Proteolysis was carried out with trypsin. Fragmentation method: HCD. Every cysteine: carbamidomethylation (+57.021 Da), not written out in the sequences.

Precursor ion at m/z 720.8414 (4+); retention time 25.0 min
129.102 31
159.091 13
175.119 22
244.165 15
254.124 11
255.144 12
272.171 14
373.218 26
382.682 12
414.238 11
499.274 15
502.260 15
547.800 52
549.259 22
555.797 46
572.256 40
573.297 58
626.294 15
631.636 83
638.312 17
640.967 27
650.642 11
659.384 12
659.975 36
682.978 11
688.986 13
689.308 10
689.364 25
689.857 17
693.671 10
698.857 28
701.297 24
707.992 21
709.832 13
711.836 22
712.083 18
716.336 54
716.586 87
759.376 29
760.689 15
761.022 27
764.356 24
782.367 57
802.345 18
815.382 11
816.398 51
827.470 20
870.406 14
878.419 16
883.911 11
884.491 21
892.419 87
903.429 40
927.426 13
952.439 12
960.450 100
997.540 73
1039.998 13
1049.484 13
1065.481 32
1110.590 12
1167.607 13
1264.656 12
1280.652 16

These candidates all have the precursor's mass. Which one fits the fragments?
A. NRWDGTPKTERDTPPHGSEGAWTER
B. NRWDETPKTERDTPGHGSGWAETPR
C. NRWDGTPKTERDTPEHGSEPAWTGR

Option B, NRWDETPKTERDTPGHGSGWAETPR.

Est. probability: 0.99
Matched peaks:
m/z 960.45: y9
m/z 716.59: parent-NH3++++
m/z 892.42: b15++
m/z 573.30: y5
m/z 716.34: parent-H2O++++
m/z 816.40: y7
m/z 903.43: y8
m/z 572.26: b4
m/z 659.98: b17+++
m/z 759.38: y6
m/z 640.97: b16+++
m/z 373.22: y3
m/z 701.30: b5
m/z 175.12: y1
m/z 549.26: y10++
m/z 707.99: b19+++
m/z 802.35: b6
m/z 626.29: y12++
m/z 502.26: y4
m/z 272.17: y2
m/z 688.99: b18+++
m/z 927.43: y17++
m/z 1040.00: y19++
m/z 159.09: W immonium
m/z 255.14: y2-NH3
m/z 952.44: b16-NH3++
m/z 883.91: b15-NH3++
m/z 254.12: b2-NH3
m/z 815.38: b13++
m/z 693.67: y19+++